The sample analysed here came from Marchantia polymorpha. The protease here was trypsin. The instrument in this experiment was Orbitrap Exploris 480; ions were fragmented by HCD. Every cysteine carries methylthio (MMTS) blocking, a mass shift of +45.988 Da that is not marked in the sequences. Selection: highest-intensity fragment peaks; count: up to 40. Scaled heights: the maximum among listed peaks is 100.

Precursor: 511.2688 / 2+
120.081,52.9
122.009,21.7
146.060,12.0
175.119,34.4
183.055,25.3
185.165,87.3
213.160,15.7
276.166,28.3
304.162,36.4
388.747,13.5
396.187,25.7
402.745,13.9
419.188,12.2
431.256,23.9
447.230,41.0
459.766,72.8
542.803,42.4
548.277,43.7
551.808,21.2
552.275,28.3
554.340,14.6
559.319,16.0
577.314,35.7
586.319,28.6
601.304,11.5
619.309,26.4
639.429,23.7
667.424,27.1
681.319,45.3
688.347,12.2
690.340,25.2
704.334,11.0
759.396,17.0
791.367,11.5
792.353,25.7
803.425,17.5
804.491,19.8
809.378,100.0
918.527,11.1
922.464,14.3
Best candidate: VIQEFETR, probability 99%
Calculated monoisotopic mass: 1020.5240 Da
Share of listed intensity explained: 41%
Cleavages seen: 6 of 7
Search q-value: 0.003
Specificity: one end was not made by the enzyme
Assigned peaks: immonium F at 120.081; y(1) at 175.119; a(2) at 185.165; b(2) at 213.160; y(2) at 276.166; y(6)-H2O^2 at 396.187; y(4) at 552.275; y(5) at 681.319; y(6)-H2O at 791.367; y(6)-NH3 at 792.353; y(6) at 809.378; y(7) at 922.464